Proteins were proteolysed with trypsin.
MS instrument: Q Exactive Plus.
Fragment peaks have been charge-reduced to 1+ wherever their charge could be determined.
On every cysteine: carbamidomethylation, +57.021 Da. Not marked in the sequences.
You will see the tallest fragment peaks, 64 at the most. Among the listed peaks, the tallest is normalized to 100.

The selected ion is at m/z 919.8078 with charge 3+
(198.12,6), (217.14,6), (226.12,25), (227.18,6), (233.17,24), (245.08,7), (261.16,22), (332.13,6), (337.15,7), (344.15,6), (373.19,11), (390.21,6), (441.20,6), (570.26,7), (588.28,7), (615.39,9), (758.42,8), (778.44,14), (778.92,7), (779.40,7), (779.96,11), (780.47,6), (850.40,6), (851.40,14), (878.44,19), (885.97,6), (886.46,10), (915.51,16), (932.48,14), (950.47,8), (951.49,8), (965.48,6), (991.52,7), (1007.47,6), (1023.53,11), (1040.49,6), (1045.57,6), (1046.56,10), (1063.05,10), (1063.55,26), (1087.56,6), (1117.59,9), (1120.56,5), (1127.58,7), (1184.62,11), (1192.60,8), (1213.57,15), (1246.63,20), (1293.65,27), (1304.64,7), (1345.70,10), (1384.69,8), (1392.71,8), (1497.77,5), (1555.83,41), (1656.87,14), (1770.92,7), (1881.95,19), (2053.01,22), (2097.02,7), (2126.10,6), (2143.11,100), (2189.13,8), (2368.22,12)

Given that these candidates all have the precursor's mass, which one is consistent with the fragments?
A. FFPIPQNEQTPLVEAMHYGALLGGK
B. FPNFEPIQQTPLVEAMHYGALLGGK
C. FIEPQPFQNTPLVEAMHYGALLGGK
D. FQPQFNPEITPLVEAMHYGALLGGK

Option C: FIEPQPFQNTPLVEAMHYGALLGGK.

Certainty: 0.99
Explained peaks:
internal PQ-CO 198.12
internal PQ 226.12
internal LL 227.18
a2 233.17
b2 261.16
internal EAM 332.13
internal QPF 373.19
b3 390.21
internal PFQNT 588.28
y7 615.39
y8 778.44
y17(2+) 885.97
y17(2+) isotope 886.46
y9 915.51
y19(2+) 1023.53
y10 1046.56
y20-H2O(2+) 1063.05
y20-NH3(2+) 1063.55
y11 1117.59
y21-NH3(2+) 1127.58
y22(2+) 1184.62
b21(2+) 1192.60
y12 1246.63
y13 1345.70
y15 1555.83
y16 1656.87
y17 1770.92
y18-NH3 1881.95
y20-NH3 2126.10
y20 2143.11
y22 2368.22